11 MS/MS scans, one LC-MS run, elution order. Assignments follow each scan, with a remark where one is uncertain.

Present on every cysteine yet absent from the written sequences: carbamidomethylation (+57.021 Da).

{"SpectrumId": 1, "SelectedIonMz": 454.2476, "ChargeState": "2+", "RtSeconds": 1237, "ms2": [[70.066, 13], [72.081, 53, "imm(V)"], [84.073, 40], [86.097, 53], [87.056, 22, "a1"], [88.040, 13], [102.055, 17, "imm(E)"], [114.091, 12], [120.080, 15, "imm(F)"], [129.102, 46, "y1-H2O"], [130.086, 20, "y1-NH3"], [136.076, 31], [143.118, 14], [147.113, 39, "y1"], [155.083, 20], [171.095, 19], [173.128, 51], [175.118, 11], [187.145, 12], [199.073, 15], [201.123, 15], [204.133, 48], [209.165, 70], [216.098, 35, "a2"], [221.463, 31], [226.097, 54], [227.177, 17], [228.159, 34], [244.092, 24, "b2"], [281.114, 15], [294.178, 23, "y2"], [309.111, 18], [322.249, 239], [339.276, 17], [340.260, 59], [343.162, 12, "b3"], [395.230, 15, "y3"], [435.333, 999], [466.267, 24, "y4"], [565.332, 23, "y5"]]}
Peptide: NEVVATFK
Assignment confidence: high, 90%
Not ruled out: -
Bond coverage: 6 of 7; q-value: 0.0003; Measured neutral mass: 906.481 Da; Order taken from the database: N1-E2

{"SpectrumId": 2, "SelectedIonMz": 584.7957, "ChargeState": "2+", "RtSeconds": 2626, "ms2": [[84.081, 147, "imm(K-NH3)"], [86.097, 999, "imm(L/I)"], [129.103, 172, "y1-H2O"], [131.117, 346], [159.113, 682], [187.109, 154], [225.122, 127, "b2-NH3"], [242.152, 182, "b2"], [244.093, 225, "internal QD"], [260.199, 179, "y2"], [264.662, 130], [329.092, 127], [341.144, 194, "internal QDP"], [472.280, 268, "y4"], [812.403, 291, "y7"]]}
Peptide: IQDPENPDLK
Assignment confidence: high, 90%
Not ruled out: -
Bond coverage: 4 of 9; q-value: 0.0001; Measured neutral mass: 1167.577 Da; Order taken from the database: I1-Q2, P4-N6, P7-D8, L9-K10

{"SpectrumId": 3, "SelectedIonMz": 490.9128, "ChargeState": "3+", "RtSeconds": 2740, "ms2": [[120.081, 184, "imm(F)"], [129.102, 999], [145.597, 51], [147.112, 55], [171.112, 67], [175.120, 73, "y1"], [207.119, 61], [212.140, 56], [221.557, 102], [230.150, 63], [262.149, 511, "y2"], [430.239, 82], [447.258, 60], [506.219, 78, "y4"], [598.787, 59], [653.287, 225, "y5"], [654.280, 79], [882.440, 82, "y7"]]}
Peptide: FKPTDTKFEDSR
Assignment confidence: high, 90%
Not ruled out: -
Bond coverage: 5 of 11; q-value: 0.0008; Measured neutral mass: 1469.717 Da; Order taken from the database: F1-D5, T6-K7, E9-D10

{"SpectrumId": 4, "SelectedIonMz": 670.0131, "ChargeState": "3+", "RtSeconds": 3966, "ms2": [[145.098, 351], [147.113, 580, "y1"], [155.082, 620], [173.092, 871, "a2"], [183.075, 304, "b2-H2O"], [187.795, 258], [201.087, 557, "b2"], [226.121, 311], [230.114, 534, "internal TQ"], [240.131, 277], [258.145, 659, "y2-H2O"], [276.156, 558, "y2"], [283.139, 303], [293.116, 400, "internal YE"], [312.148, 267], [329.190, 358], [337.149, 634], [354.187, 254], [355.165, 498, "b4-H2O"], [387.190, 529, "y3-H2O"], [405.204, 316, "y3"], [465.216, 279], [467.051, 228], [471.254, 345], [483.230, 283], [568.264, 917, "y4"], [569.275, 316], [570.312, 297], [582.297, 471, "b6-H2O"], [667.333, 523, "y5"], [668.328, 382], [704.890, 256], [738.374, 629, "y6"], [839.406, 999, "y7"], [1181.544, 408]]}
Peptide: EAATQVVKDQVTAVYEEK
Assignment confidence: high, 90%
Not ruled out: -
Bond coverage: 8 of 17; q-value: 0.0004; Measured neutral mass: 2007.017 Da; Order taken from the database: E1-A2, A3-V11

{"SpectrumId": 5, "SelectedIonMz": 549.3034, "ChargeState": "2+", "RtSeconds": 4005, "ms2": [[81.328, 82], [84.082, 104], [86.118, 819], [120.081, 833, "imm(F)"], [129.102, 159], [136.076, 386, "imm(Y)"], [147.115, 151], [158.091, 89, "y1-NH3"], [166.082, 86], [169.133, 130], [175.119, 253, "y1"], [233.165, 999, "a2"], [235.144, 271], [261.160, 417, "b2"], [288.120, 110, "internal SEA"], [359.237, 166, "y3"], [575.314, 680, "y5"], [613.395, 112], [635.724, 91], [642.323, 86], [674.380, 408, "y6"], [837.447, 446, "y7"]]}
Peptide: LFYVSEAIR
Assignment confidence: very high, 99%
Not ruled out: -
Bond coverage: 5 of 8; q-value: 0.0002; Measured neutral mass: 1096.592 Da; Order taken from the database: L1-F2, S5-E6, A7-I8

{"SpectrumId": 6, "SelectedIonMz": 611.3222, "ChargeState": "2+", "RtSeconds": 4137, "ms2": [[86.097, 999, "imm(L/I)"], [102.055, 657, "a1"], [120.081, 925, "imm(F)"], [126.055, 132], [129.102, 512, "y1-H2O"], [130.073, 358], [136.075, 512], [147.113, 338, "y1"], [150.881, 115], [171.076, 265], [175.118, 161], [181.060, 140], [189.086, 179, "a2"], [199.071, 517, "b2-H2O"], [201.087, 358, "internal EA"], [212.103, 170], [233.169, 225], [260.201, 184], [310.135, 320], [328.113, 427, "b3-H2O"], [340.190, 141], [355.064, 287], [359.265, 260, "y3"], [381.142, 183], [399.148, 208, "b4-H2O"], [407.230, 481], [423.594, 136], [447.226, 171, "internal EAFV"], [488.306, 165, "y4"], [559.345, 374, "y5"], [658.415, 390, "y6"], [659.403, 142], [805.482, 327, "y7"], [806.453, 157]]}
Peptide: ESEAFVAEVLK
Assignment confidence: very high, 99%
Not ruled out: -
Bond coverage: 6 of 10; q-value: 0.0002; Measured neutral mass: 1220.630 Da; Order taken from the database: E1-A4, V9-L10

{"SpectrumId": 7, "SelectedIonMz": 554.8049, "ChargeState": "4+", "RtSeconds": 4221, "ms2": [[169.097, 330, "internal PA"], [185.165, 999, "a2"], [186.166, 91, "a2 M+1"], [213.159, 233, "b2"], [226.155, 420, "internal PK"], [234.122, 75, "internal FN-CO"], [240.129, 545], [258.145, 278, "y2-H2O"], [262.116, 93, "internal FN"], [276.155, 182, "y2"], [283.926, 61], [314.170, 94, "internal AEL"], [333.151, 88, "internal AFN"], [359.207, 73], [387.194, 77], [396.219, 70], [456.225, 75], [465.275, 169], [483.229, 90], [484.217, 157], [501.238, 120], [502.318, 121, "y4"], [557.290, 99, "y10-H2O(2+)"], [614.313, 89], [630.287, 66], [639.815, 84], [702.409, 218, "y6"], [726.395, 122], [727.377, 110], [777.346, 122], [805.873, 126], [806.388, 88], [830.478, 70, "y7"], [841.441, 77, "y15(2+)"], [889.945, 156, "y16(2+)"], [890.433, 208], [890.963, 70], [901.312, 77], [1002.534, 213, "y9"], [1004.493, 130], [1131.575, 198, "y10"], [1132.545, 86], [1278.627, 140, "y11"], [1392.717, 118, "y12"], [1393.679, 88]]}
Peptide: VLPKPAAFNFEGDKAELIEK
Assignment confidence: high, 90%
Not ruled out: -
Bond coverage: 11 of 19; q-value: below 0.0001; Measured neutral mass: 2215.190 Da; Order taken from the database: V1-L2, P3-K4, A6-F8, G12-D13, A15-E16, E19-K20

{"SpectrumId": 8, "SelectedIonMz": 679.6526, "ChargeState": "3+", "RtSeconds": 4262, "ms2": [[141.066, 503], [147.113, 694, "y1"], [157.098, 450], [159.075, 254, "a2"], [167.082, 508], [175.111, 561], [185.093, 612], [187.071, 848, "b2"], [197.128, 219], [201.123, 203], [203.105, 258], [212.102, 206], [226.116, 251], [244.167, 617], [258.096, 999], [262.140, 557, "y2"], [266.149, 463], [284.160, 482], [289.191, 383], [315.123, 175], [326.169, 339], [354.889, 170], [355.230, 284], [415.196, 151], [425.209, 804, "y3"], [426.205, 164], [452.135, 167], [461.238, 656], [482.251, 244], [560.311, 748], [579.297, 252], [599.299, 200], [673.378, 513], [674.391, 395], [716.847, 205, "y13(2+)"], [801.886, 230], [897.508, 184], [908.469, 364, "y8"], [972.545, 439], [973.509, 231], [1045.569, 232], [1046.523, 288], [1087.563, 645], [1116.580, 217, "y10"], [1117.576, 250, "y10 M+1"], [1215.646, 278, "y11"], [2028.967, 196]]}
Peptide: ADALSM[Oxidation]CGVAHEVAAIYDK
Assignment confidence: high, 90%
Not ruled out: -
Bond coverage: 8 of 18; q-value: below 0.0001; Measured neutral mass: 2035.936 Da; Order taken from the database: A1-D2, A3-M6, C7-G8, A10-H11, E12-I16

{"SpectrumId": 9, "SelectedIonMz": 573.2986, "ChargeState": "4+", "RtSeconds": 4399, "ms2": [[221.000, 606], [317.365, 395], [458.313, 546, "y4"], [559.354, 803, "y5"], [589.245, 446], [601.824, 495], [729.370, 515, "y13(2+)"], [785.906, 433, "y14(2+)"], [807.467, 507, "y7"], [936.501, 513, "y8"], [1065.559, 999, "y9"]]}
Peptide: EKSDFILGPTHEETFTAIVR
Assignment confidence: high, 90%
Not ruled out: -
Bond coverage: 7 of 19; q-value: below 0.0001; Measured neutral mass: 2289.165 Da; Order taken from the database: E1-I6, G8-H11, T14-F15, A17-R20

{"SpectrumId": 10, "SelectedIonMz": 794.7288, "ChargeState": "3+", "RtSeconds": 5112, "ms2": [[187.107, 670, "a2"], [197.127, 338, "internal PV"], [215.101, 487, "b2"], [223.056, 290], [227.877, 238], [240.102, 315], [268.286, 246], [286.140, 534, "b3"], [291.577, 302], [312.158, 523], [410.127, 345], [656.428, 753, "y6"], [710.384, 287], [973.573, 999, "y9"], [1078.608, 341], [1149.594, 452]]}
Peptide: DVAAFM[Oxidation]DSWLEQPGYPVLTVK
Assignment confidence: low, 60%
Not ruled out: -
Measured neutral mass: 2381.165 Da

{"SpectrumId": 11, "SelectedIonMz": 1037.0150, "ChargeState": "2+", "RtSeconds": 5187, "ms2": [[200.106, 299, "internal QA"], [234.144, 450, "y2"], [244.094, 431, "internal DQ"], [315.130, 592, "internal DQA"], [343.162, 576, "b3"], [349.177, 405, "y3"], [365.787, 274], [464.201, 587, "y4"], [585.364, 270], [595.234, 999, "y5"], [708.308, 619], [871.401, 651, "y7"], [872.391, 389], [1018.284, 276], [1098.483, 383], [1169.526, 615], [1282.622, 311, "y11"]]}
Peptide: VDQAYTLLAQVYIMDDSK
Assignment confidence: high, 90%
Not ruled out: -
Bond coverage: 7 of 17; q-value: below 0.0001; Measured neutral mass: 2072.015 Da; Order taken from the database: V1-Q3, A4-L7, L8-V11, Y12-I13, S17-K18

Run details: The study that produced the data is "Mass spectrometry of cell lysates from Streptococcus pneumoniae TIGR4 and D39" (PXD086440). The study covers Streptococcus pneumoniae TIGR4 and Streptococcus pneumoniae D39. Cell lysates of Streptococcus pneumoniae strains TIGR4, a TIGR4 prp deletion mutant and D39 were fractionated by size-exclusion chromatography to identify an unknown protease. Protein bands from SDS-PAGE of the collected fractions were excised and identified by LC-MS/MS. Sample details: strain: TIGR4; genotype: wild type; material: cell lysate; extract: size-exclusion fractions 4-5, >10 kDa, SDS-PAGE band. Proteins were subjected to digestion with trypsin. The mass spectrometer was Q Exactive HF.